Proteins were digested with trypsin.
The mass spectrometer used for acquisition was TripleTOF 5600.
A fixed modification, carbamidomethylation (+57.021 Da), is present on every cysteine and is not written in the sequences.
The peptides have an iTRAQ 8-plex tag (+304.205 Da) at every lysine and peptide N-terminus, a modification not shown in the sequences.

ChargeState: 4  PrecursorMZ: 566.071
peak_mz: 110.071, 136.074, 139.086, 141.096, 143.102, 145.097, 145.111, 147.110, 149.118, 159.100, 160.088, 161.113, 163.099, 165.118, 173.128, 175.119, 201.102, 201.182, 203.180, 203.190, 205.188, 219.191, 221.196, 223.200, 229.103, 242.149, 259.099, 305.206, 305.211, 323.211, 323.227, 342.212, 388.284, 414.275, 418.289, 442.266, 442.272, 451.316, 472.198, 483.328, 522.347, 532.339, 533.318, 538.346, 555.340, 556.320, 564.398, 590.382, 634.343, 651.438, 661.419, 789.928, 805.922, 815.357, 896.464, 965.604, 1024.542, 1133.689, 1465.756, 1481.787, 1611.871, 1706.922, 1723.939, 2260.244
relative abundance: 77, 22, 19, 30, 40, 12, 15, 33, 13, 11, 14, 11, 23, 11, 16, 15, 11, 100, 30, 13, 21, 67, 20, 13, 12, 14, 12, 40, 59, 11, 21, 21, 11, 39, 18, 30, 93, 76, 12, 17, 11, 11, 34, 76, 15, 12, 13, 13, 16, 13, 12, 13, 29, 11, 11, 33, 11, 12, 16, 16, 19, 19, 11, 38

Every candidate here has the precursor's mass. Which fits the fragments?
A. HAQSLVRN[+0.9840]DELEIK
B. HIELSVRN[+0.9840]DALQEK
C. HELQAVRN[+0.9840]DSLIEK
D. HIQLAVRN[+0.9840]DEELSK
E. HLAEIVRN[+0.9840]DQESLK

It's D: HIQLAVRN[+0.9840]DEELSK.

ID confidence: highly likely
Fragment assignments: 451.316 y1 | 538.346 y2 | 651.438 y3 | 1024.542 y6 | 1465.756 y10 | 789.928 y11++ | 1706.922 y12 | 442.272 b1 | 342.212 b3++ | 1481.787 b10 | 805.922 b11++ | 1723.939 b12 | 414.275 a1 | 110.071 imm. H | 305.211 tag ion